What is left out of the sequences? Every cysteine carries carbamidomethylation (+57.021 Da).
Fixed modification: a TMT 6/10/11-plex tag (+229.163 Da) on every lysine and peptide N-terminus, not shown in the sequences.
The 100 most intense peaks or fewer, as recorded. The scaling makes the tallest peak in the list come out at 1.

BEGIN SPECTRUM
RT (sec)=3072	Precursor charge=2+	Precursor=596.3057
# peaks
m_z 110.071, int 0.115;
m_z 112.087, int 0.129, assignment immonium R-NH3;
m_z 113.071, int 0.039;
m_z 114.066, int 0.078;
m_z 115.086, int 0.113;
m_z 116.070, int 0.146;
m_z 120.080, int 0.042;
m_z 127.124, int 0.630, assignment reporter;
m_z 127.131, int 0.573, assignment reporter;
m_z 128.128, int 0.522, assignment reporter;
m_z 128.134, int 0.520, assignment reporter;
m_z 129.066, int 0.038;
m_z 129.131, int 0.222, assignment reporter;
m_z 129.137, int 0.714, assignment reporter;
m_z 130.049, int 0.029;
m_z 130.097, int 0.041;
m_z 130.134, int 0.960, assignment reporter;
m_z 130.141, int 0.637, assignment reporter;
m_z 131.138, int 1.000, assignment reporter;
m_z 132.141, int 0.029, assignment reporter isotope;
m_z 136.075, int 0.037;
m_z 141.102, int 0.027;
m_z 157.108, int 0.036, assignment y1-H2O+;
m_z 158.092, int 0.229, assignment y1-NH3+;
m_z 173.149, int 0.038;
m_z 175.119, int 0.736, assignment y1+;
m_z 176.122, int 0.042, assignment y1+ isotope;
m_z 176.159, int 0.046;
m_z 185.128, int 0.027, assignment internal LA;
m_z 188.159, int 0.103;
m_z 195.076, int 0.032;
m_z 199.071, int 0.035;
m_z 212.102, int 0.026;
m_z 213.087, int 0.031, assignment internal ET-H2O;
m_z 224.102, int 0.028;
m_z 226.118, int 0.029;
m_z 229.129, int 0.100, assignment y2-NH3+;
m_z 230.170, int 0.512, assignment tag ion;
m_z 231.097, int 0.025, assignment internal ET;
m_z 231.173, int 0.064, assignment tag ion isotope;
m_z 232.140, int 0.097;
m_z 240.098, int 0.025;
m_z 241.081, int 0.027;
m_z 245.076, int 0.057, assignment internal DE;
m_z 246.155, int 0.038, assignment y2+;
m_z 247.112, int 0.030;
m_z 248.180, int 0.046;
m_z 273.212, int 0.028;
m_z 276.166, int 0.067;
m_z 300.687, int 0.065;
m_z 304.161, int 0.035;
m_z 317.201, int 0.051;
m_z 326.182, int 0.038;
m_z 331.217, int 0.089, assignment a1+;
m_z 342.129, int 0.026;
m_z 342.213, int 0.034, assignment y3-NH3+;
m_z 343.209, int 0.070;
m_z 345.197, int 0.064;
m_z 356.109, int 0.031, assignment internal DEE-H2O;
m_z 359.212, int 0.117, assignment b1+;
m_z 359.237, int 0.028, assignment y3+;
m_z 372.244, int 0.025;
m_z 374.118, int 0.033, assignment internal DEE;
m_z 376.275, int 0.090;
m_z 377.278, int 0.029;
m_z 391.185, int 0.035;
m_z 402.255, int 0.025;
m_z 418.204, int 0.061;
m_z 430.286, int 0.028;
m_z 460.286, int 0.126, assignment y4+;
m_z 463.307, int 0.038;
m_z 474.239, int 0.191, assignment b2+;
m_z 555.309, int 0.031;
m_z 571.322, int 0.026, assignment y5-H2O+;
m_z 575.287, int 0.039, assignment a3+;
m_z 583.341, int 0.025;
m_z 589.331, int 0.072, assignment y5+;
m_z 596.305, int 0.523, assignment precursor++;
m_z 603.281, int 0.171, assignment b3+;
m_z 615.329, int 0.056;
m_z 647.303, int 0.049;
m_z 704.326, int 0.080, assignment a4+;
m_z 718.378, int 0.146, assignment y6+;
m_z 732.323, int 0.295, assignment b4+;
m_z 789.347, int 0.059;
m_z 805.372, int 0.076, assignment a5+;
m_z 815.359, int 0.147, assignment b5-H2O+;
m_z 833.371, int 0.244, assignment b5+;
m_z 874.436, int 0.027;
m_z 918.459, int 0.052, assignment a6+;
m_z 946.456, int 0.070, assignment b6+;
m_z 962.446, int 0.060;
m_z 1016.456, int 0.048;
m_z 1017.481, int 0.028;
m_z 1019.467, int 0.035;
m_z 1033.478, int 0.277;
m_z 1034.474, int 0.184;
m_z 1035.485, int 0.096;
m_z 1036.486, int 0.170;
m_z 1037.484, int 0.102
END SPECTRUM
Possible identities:
1. EDEETLAR, 99%
PTMs: only the fixed ones; Molecular formula: C46[13C]4H83N12[15N]O20; Precursor error: -1.1 ppm; Protein: CWF19-like protein 1 (CWF19L1, Q69YN2); Neutral mass: 1190.597 Da

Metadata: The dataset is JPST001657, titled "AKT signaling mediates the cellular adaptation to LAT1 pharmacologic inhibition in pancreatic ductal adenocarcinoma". The sample was prepared from Homo sapiens. Experimental condition: strain: MIA PaCa-2; material: cells. The digesting enzyme was trypsin. Note that the instrument was Q Exactive.